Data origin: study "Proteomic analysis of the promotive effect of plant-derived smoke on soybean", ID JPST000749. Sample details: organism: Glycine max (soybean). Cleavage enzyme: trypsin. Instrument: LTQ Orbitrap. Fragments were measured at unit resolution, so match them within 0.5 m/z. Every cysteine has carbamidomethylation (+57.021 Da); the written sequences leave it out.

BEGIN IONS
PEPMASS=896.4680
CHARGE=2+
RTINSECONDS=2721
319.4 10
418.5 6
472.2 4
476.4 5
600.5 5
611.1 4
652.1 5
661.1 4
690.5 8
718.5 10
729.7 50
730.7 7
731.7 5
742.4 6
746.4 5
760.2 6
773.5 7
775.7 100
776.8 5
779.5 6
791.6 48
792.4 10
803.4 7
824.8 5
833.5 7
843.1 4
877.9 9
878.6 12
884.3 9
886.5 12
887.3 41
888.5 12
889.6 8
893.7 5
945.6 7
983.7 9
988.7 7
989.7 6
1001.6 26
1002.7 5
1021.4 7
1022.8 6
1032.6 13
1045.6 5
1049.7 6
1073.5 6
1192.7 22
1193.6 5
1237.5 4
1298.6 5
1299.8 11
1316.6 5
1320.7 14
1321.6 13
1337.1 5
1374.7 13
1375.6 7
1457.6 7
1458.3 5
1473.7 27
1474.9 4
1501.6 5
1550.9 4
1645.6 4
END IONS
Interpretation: SGIDVQCQIPLYVATK (secure, 99%)
PTMs: only the fixed ones; Theoretical neutral mass: 1790.9237 Da; Precursor mass error: -1.2 ppm; Bond coverage: 6 of 15; Precursor neutral mass: 1790.921 Da; Residues whose order the peaks leave open: S1-V5, Q8-I9, P10-Y12, A14-K16
Ion assignments: 319.4 y3+, 418.5 y4+, 791.6 y7+, 1032.6 y9+, 1192.7 y10+, 1320.7 y11+, 661.1 y11++, 472.2 b5+, 600.5 b6+, 1001.6 b9+, 1374.7 b12+, 1473.7 b13+, 773.5 y7-H2O+, 886.5 y8-H2O+, 742.4 b7-H2O+, 983.7 b9-H2O+, 887.3 precursor-H2O++, 1002.7 b9+ isotope, 1321.6 y11+ isotope, 1375.6 b12+ isotope